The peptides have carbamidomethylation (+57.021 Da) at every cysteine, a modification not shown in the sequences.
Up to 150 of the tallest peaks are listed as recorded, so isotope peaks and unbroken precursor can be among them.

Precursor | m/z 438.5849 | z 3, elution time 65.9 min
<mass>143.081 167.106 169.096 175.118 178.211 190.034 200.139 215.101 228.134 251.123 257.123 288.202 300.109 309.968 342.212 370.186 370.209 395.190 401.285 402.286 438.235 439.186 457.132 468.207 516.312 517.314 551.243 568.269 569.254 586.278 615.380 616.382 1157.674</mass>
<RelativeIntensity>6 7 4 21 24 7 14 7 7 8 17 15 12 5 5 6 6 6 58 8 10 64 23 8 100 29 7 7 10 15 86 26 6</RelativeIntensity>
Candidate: AANLDTIVDLLR
Confidence in the match: 0.99
Chemical formula: C57H100N16O19; Calculated mass: 1312.7351 Da; Error: -1.7 ppm; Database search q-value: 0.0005; Source protein: Nitrilase/cyanide hydratase and apolipoprotein N-acyltransferase (MSMEG_3347, A0QXL6); Location: 17-28; Protein's organism: Mycolicibacterium smegmatis; Order not shown by the fragments: D5-T6
Identified fragments: {"175.12": "y1 +R", "288.20": "y2 +L", "401.29": "y3 +L", "516.31": "y4 +D", "615.38": "y5 +V", "143.08": "b2 +AA", "257.12": "b3 +N", "370.21": "b4 +L", "586.28": "b6 +DT", "468.21": "b5-NH3", "568.27": "b6-H2O", "569.25": "b6-NH3", "342.21": "a4", "200.14": "int(NL-CO)", "215.10": "int(VD)", "228.13": "int(NL)", "402.29": "y3 M+1", "517.31": "y4 M+1", "616.38": "y5 M+1"}

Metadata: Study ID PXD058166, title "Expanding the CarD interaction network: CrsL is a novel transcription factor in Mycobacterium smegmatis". The sample was obtained from Mycolicibacterium smegmatis. FLAG pull-downs were used to find interaction partners of the essential transcription factor CarD and of ApeB in Mycobacterium smegmatis. Eluates from CarD-FLAG, ApeB-FLAG and untagged wild-type strains were analysed at exponential and stationary growth phase, one run each. Conditions of this sample: material: cells; genotype: CarD-FLAG; treatment: anhydrotetracycline induction; dose: 1 ng/mL anhydrotetracycline; time: stationary phase (24 h); medium: Middlebrook 7H9 with 0.2% glycerol and 0.05% Tween 80; extract: anti-FLAG immunoprecipitation eluate. Digest: trypsin. Which instrument and fragmentation? Orbitrap Fusion Lumos and HCD.